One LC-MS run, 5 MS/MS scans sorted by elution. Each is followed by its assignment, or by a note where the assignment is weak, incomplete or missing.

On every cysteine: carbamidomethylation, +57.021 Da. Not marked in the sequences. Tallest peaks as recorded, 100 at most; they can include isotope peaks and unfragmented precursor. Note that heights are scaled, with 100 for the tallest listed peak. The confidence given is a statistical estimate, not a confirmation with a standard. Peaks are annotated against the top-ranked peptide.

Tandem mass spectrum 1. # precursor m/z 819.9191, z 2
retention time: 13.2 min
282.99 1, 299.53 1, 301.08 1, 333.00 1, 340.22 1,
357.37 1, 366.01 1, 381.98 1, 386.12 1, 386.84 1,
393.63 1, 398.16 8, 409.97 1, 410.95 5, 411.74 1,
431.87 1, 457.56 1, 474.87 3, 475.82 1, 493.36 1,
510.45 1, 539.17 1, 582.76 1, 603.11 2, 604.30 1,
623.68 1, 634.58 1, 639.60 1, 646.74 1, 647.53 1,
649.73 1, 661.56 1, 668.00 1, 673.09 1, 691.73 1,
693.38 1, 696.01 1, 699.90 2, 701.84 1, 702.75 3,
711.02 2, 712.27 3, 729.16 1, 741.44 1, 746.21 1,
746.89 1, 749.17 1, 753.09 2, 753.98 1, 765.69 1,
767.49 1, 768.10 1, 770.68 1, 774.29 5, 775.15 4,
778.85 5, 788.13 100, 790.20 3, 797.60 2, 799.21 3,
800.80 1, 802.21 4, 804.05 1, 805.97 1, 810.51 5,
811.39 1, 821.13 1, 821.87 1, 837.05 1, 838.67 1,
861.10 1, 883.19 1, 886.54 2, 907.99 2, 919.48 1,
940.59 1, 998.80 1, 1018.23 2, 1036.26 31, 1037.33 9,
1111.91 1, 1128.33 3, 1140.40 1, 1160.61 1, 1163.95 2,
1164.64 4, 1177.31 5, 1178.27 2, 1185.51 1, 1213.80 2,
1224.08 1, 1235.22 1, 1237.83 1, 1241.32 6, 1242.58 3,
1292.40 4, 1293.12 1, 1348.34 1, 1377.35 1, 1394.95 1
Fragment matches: y4 398.16, y8 753.09, y11 +PGE 1036.26, y14 +GAK 1292.40, b5 474.87, b6 +K 603.11, b12 1128.33, b13 +L 1241.32, b6 iso1 604.30, y8 iso1 753.98, y11 iso1 1037.33
Assignment: M[Oxidation]AQGAKPGEGGQLPGPK (prob. 99%)
Mass error: +2.5 ppm
Backbone bonds with an ion: 6 of 16
Neutral mass: 1637.824 Da

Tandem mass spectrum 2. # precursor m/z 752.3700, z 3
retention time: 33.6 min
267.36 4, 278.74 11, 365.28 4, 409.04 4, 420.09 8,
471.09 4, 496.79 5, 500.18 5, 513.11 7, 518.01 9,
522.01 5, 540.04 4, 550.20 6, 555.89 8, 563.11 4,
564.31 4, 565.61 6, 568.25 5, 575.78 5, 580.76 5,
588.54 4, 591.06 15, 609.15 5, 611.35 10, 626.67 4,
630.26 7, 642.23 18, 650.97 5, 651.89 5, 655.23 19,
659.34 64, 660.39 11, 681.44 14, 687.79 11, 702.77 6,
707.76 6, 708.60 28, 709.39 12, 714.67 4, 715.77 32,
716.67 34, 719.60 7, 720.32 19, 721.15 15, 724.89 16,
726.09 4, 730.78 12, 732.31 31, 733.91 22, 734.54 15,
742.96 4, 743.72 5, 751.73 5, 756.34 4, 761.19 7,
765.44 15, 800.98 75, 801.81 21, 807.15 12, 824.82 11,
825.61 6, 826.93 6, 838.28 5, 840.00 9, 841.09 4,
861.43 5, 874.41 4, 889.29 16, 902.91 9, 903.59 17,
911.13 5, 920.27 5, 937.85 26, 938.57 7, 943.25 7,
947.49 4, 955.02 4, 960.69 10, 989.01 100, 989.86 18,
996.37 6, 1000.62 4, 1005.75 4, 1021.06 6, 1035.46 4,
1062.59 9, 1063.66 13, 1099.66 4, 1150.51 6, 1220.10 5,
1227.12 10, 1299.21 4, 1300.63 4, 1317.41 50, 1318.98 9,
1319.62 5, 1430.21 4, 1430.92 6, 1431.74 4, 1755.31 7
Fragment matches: y5 500.18, y10^2+ 518.01, y13 +PAD 1317.41, y13^2+ 659.34, y14 +I 1430.92, y14^2+ 715.77, y15^2+ +V 765.44, y16^2+ +A 800.98, y17^2+ +F 874.41, y18^2+ +G 902.91, y19^2+ +D 960.69, y20^2+ +G 989.01, y21^2+ +M[Oxidation] 1062.59, b6 655.23, b9 +AVI 938.57, b10 +P 1035.46, y7-H2O 732.31, b14-H2O^2+ 687.79, y14 iso1 1431.74
Assignment: MM[Oxidation]GDGFAVIPADGNIYSPAKGK (prob. 80%); else M[Oxidation]MGDGFAVIPADGNIYSPAKGK (prob. 20%)
Too few site-determining ions to place the modification firmly.
Neutral mass: 2254.088 Da

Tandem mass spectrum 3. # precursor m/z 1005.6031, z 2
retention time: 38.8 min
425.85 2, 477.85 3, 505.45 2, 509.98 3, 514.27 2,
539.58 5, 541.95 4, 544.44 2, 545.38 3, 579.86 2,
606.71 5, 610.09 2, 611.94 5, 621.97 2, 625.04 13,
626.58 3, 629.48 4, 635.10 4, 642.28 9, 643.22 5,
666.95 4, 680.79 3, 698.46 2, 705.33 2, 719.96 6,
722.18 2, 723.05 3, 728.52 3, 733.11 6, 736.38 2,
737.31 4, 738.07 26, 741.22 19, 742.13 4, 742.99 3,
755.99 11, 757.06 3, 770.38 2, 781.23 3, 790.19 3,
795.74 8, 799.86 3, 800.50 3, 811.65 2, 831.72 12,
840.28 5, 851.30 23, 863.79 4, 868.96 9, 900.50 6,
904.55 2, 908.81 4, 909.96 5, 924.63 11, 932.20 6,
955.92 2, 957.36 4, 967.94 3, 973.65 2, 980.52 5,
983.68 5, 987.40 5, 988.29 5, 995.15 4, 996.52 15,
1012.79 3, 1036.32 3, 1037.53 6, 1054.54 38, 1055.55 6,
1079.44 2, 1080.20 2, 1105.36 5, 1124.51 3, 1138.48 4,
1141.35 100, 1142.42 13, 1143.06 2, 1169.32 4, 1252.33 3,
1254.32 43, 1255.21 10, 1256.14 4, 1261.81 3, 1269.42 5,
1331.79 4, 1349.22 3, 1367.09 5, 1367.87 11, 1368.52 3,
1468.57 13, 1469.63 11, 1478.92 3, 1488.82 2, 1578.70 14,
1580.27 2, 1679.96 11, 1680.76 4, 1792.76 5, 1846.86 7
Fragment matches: y7 741.22, y10 +GQK 1054.54, y12 +IS 1254.32, y13 +L 1367.87, y14 +T 1468.57, b5 541.95, b7 +TL 755.99, b12 1269.42, b15 +PVI 1578.70, b16 +T 1679.96, b17 +L 1792.76, y10-H2O 1036.32, b6-H2O 625.04, b7-H2O 738.07, b18-NH3 1846.86, b8-H2O or y8-H2O 851.30, y11 or b11 1141.35, prec-H2O^2+ 996.52, y7 iso1 742.13, b7 iso1 757.06, y10 iso1 1055.55, y12 iso1 1255.21, y14 iso1 1469.63
Assignment: AVEELTLISGQKPVITLAK (prob. 99%)
Mass error: +7.2 ppm
Backbone bonds with an ion: 8 of 18
Neutral mass: 2009.192 Da

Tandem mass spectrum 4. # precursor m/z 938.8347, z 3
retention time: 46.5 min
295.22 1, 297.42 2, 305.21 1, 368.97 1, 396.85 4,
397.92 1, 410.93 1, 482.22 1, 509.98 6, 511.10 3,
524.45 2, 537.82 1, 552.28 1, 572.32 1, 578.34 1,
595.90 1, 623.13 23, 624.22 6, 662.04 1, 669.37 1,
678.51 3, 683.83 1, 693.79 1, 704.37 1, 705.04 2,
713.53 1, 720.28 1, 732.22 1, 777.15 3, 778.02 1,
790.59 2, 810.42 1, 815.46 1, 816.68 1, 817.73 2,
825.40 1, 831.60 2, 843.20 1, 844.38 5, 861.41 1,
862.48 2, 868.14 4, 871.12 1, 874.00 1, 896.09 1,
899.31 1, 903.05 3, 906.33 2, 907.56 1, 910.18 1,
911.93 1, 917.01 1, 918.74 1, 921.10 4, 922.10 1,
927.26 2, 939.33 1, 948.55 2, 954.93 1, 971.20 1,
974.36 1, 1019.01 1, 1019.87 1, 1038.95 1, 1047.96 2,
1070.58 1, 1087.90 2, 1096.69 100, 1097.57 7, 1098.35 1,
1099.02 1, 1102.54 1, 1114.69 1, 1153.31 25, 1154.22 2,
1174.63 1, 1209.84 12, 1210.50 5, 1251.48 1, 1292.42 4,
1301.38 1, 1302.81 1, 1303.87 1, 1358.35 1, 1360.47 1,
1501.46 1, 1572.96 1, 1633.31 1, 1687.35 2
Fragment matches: y18^2+ 1047.96, y19^2+ +P 1096.69, y20^2+ +I 1153.31, y21^2+ +L 1209.84, y22^3+ +L 844.38, b4 396.85, b5 +L 509.98, b6 +I 623.13, b8 +PG 777.15, b9 +E 906.33, y23-H2O^2+ 1292.42, b4 iso1 397.92, b6 iso1 624.22, b8 iso1 778.02
Assignment: IVALLIPGEYEDDPPELAKVM[Oxidation]FNPK (prob. 90%)
Mass error: +9.3 ppm
Backbone bonds with an ion: 7 of 24
Neutral mass: 2813.482 Da

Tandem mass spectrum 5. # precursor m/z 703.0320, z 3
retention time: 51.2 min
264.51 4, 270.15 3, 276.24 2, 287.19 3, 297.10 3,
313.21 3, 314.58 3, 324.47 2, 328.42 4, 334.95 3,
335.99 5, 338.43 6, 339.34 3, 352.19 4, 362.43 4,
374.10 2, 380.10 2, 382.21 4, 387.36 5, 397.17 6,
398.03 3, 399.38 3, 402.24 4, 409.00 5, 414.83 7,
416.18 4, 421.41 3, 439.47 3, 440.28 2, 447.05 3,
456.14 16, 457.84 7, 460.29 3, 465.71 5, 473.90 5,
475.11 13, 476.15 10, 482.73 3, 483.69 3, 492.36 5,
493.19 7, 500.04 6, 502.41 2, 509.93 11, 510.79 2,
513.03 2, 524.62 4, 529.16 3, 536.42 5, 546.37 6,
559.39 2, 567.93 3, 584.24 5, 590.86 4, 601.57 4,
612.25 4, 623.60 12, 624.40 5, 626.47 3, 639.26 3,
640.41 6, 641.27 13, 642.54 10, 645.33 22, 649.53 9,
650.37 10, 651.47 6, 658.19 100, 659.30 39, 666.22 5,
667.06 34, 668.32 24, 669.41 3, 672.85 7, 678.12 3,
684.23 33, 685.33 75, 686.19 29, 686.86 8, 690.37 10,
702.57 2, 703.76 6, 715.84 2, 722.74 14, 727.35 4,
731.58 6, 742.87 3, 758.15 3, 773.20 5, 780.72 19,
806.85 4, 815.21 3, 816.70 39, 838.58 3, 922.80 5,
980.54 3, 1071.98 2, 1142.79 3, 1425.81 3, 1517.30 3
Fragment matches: y4 475.11, y5 +A 546.37, y6 +V 645.33, b17^2+ 816.70, b15-H2O^2+ 722.74
Assignment: MLADLAVTDAAAFTAVAEQAK (prob. 90%)
Mass error: +3.5 ppm
Backbone bonds with an ion: 3 of 20
Neutral mass: 2106.074 Da

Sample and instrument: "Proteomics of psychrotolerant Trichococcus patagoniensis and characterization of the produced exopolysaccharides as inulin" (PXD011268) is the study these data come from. The sample derives from Trichococcus patagoniensis. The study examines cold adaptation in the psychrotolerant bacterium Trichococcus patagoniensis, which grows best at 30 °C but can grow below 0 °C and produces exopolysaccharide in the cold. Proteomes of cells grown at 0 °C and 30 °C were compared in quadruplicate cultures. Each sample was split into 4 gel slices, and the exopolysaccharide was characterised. Conditions of this sample: strain: DSM 18806T; material: cells; treatment: growth at 30 °C; extract: French press lysate, in-gel tryptic digest; fraction: gel slice d. Digest: trypsin. Tandem mass spectra were obtained on LTQ Orbitrap by means of CID fragmentation. Low-resolution MS/MS; allow 0.5 m/z on fragment masses.